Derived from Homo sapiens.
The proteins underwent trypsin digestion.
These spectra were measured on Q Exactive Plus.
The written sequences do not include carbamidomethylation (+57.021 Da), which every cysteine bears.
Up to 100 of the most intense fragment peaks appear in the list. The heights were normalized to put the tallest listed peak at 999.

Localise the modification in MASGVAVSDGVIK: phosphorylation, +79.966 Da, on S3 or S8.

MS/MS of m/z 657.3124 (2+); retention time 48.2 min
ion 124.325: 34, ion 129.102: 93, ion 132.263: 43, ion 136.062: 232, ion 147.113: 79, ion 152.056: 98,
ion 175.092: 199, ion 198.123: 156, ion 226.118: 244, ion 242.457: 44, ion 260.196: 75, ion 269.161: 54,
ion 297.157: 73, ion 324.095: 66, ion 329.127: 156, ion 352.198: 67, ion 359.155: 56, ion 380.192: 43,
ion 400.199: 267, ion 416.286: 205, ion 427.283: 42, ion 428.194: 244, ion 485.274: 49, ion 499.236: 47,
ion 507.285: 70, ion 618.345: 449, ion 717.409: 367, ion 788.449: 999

Placement on S3 fits y6 at 618.345, y7 at 717.409 and y8 at 788.449; placement on S8 does not. The site turns out to be S3: MAS(ph)GVAVSDGVIK.

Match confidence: near certain, 99%
Ion assignments: 129.102 y1-H2O; 147.113 y1; 175.092 a2; 260.196 y2; 324.095 int S(ph)GV; 329.127 b4-H3PO4; 359.155 int VSDG; 416.286 y4; 428.194 b5-H3PO4; 499.236 b6-H3PO4; 507.285 y11-H3PO4++; 618.345 y6; 717.409 y7; 788.449 y8